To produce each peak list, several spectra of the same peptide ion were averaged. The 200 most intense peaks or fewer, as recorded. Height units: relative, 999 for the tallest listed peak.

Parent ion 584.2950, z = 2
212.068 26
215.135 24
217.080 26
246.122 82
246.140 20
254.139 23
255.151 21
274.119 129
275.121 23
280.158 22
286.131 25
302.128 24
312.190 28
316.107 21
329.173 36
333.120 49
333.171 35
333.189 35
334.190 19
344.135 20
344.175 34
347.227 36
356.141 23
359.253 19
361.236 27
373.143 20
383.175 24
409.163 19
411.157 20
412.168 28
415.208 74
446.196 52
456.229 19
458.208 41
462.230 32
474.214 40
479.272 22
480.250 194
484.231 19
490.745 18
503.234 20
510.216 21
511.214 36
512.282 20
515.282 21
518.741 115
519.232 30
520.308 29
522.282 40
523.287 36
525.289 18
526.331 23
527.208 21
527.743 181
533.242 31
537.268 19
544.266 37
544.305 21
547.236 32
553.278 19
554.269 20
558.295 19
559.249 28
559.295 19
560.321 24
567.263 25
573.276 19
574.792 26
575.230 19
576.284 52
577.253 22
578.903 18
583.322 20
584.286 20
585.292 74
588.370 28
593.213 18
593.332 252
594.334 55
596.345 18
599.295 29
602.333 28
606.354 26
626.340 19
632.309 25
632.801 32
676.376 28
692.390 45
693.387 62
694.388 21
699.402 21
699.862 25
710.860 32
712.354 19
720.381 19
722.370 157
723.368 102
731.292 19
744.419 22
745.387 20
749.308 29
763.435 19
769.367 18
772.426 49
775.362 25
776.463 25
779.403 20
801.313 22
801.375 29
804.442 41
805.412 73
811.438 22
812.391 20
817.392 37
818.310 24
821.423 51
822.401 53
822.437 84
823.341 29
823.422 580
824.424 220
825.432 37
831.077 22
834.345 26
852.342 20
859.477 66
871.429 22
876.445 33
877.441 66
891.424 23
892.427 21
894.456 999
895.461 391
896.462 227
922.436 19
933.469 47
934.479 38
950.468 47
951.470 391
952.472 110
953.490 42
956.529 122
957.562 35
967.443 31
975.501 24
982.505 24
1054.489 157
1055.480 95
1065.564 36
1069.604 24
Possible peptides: {"LC[+57.0215]ATELFSAR": 0.99}
Molecular formula: C50H82N14O16S | Monoisotopic mass: 1166.5754 Da
What each peak is: 333.189 is y3; 480.250 is y4; 593.332 is y5; 722.370 is y6; 823.422 is y7; 894.456 is y8; 1054.489 is y9; 527.743 is y9(2+); 274.119 is b2; 446.196 is b4; 575.230 is b5; 922.436 is b8; 462.230 is y4-H2O; 805.412 is y7-H2O; 876.445 is y8-H2O; 877.441 is y8-NH3; 518.741 is y9-H2O(2+); 519.232 is y9-NH3(2+); 817.392 is b7-H2O; 246.122 is a2; 584.286 is precursor(2+); 302.128 is int. ATE; 333.120 is int. C[+57.0215]AT; 344.175 is int. TEL; 415.208 is int. ATEL; 275.121 is b2 M+1; 594.334 is y5 M+1; 723.368 is y6 M+1; 824.424 is y7 M+1; 825.432 is y7 M+2; 895.461 is y8 M+1; 896.462 is y8 M+2; 1055.480 is y9 M+1

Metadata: This one is from Zea mays. Fragmentation used: CID.